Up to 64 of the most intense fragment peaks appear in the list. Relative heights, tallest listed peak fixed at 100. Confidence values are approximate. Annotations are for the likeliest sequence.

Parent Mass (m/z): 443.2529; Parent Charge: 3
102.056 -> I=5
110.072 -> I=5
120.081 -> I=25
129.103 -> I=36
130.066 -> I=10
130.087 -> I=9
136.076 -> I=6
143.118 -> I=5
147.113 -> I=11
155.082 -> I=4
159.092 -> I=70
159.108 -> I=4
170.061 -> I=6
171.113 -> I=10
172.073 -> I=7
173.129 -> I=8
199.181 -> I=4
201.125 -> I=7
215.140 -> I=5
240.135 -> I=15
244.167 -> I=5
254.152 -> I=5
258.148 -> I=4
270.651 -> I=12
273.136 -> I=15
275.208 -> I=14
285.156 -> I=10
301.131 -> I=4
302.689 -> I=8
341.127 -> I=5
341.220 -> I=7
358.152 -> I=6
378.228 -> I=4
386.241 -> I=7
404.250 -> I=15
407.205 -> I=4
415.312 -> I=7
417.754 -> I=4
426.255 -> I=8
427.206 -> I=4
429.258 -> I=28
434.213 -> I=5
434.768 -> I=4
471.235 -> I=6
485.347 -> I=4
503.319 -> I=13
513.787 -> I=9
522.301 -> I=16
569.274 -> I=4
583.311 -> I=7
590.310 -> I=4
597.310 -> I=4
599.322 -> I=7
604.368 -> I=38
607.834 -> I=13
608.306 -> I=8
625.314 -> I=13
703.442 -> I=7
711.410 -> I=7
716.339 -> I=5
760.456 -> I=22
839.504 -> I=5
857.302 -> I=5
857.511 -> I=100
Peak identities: 102.056 [Imm-E], 129.103 [y1-H2O], 130.087 [y1-NH3], 143.118 [a2], 147.113 [y1], 155.082 [int PG], 159.092 [Imm-W], 171.113 [b2], 172.073 [int GN], 173.129 [int VT-CO], 201.125 [int VT], 254.152 [int PGV], 273.136 [int NW-CO], 275.208 [y2], 285.156 [b3], 301.131 [int NW], 302.689 [y5 2+], 358.152 [int GNW], 386.241 [y3-H2O], 404.250 [y3], 429.258 [y8 2+], 471.235 [b4], 503.319 [y4], 513.787 [y9-NH3 2+], 522.301 [y9 2+], 583.311 [int PGVTVE], 599.322 [y11-NH3 2+], 604.368 [y5], 607.834 [y11 2+], 625.314 [b6], 703.442 [y6], 760.456 [y7], 839.504 [y8-H2O], 857.511 [y8]
Plausible peptides: {"IGNWPGVTVEKK": "almost certain, 99%"}
Monoisotopic mass: 1326.7296 Da
Precursor mass error: +5.5 ppm
Cleavages seen: 11 of 11
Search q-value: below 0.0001
From protein: Ferrous iron transport protein B (feoB, Q6LZJ7)
Position in protein: 31-42

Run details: The study's record names Nitratidesulfovibrio vulgaris str. Hildenborough and Methanococcus maripaludis S2. Sample conditions: treatment: monoculture; material: whole cells; medium: CCMA medium, anaerobic, 37 °C; time: stationary phase. Proteolysis was carried out with trypsin. The mass spectrometer used was Orbitrap Exploris 480, with HCD as the fragmentation method.